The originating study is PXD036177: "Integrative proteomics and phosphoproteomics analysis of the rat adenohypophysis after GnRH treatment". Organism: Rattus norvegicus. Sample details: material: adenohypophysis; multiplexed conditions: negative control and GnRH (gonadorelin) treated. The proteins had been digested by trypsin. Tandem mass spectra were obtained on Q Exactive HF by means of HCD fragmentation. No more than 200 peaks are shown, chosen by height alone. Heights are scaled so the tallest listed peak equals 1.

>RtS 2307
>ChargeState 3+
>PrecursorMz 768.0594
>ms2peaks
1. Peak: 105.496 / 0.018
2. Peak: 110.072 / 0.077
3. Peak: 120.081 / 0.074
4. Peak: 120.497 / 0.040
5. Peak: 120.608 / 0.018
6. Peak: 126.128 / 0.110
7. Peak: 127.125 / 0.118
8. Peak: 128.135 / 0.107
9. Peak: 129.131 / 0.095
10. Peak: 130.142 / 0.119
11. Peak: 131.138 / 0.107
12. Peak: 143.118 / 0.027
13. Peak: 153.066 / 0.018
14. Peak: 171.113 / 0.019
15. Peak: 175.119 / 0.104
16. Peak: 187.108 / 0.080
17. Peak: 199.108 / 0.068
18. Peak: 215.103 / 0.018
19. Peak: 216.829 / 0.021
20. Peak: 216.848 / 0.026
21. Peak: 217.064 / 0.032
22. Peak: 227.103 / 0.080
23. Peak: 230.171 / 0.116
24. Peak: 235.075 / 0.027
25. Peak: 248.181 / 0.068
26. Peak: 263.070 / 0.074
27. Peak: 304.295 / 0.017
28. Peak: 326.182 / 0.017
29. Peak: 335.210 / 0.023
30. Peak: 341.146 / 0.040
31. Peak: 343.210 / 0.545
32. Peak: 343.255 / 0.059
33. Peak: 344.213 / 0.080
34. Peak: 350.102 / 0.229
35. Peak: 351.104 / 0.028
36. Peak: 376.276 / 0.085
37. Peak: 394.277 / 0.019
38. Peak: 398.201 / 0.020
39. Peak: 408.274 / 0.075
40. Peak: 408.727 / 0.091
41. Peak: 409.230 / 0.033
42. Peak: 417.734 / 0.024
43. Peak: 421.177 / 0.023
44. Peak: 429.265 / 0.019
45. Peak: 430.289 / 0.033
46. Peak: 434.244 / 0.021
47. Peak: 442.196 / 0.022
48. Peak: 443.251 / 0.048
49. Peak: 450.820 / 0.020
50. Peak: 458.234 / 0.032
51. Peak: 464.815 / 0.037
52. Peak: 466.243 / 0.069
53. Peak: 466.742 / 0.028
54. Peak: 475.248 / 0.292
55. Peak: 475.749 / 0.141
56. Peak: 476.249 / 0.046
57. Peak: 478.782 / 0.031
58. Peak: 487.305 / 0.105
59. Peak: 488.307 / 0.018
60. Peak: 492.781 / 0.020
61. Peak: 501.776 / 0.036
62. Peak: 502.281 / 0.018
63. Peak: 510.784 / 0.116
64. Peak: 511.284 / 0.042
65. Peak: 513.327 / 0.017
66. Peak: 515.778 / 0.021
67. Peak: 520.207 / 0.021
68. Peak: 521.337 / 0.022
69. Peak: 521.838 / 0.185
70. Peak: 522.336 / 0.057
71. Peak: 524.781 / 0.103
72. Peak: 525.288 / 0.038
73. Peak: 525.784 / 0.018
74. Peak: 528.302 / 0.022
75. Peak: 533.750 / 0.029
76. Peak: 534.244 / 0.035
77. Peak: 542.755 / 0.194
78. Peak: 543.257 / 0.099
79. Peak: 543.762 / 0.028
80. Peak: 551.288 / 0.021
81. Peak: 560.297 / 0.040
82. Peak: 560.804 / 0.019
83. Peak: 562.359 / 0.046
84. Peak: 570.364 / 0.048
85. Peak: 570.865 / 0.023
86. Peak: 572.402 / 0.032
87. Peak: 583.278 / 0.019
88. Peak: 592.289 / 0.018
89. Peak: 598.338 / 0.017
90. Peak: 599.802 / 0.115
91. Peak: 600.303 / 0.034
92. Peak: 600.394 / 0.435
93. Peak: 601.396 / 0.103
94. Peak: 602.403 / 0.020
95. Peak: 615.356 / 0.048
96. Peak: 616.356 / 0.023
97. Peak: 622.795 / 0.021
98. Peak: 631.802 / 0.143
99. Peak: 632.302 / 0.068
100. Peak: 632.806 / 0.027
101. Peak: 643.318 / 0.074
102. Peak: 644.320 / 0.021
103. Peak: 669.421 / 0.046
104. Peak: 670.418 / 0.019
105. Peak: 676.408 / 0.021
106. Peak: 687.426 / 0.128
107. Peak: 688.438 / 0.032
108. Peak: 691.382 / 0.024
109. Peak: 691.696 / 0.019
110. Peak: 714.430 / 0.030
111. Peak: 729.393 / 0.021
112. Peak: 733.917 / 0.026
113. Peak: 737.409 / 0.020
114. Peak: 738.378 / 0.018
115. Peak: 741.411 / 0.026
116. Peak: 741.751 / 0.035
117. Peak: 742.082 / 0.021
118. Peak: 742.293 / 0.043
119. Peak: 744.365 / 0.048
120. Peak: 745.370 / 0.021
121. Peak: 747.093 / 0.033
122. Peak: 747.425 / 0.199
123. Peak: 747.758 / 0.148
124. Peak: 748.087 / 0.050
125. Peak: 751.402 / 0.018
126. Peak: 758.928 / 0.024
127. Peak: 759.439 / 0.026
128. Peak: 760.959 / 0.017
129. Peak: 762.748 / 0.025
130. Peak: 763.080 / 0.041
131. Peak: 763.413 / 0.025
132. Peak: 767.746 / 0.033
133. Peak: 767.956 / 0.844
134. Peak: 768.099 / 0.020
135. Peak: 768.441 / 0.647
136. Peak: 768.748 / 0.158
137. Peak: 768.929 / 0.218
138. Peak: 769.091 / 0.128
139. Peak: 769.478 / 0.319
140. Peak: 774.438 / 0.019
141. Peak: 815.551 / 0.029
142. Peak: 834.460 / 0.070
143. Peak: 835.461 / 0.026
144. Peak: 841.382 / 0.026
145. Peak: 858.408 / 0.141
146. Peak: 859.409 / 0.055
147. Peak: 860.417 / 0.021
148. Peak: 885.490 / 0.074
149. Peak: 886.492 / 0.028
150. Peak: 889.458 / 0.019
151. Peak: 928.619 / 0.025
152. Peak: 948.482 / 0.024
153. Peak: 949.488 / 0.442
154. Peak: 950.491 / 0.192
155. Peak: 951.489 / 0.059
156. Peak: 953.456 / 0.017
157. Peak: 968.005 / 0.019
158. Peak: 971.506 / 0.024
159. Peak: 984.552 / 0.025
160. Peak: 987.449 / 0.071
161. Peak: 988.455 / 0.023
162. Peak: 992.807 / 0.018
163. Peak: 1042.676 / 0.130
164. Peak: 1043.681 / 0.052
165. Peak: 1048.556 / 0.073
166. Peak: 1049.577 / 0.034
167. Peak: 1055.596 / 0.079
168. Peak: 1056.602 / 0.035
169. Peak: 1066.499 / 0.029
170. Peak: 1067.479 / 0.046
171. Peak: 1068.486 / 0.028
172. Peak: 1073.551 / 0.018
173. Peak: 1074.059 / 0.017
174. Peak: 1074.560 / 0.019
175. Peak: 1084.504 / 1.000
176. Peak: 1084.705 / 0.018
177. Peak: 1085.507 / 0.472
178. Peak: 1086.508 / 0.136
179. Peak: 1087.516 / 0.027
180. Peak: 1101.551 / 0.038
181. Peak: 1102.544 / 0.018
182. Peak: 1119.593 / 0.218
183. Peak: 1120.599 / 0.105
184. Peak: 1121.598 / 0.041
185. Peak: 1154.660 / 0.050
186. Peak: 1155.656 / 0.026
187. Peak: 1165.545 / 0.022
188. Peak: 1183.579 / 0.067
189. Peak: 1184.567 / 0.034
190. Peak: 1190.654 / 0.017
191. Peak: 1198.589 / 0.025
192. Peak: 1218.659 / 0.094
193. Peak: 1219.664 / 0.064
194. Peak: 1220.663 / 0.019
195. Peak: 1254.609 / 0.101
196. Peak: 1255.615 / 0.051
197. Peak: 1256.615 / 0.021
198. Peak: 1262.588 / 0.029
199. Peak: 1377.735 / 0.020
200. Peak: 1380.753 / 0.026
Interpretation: (tmt)-LSGISM(ox)DVAVPENTGQDPAR, high
PTMs: a TMT 6/10/11-plex tag on the N-terminus and oxidation on M6; Molecular formula: C93[13C]4H161N26[15N]O35S; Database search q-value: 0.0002; Residues whose order the peaks leave open: G15-Q16, P18-A19
Ion assignments: 126.128 tag reporter, 127.125 tag reporter, 128.135 tag reporter, 129.131 tag reporter, 130.142 tag reporter, 131.138 tag reporter, 143.118 int(GI-CO), 171.113 int(GI), 175.119 y1, 187.108 int(DV-CO), 199.108 int(PE-CO), 215.103 int(DV), 217.064 int(SM(ox)-H2O), 227.103 int(PE), 230.171 whole tag, 235.075 int(SM(ox)), 263.070 int(M(ox)D), 326.182 y3-NH3, 341.146 int(PEN), 343.210 y3, 343.255 b1, 344.213 y3 isotope, 350.102 int(SM(ox)D), 351.104 int(SM(ox)D) isotope, 430.289 b2, 442.196 int(PENT), 458.234 y4, 487.305 b3, 488.307 b3 isotope, 533.750 y10-H2O++, 534.244 y10-NH3++, 542.755 y10++, 543.257 y10++ isotope, 543.762 y10++ 2nd isotope, 572.402 a4, 592.289 y11++, 600.394 b4, 601.396 b4 isotope, 602.403 b4 2nd isotope, 643.318 y6, 644.320 y6 isotope, 669.421 b5-H2O, 687.426 b5, 744.365 y7, 745.370 y7 isotope, 834.460 b6, 835.461 b6 isotope, 841.382 y8-NH3, 858.408 y8, 859.409 y8 isotope, 860.417 y8 2nd isotope, 885.490 b7-CH4SO, 886.492 b7-CH4SO isotope, 949.488 b7, 950.491 b7 isotope, 951.489 b7 2nd isotope, 984.552 b8-CH4SO, 987.449 y9, 988.455 y9 isotope, 1048.556 b8, 1055.596 b9-CH4SO, 1056.602 b9-CH4SO isotope, 1066.499 y10-H2O, 1067.479 y10-NH3, 1084.504 y10, 1085.507 y10 isotope, 1086.508 y10 2nd isotope, 1087.516 y10 3rd isotope, 1119.593 b9, 1120.599 b9 isotope, 1121.598 b9 2nd isotope, 1154.660 b10-CH4SO, 1155.656 b10-CH4SO isotope, 1183.579 y11, 1218.659 b10, 1219.664 b10 isotope, 1220.663 b10 2nd isotope, 1254.609 y12, 1255.615 y12 isotope, 1256.615 y12 2nd isotope, 1380.753 b12-CH4SO
Likely interfering peptide: (tmt)-K(tmt)VEINPPDDM(ox)EWK(tmt) (3+, m/z 768.76): 376.276 y1, 562.359 y2, 928.619 b4, 953.456 y5, 1068.486 y6, 1165.545 y7, 1262.588 y8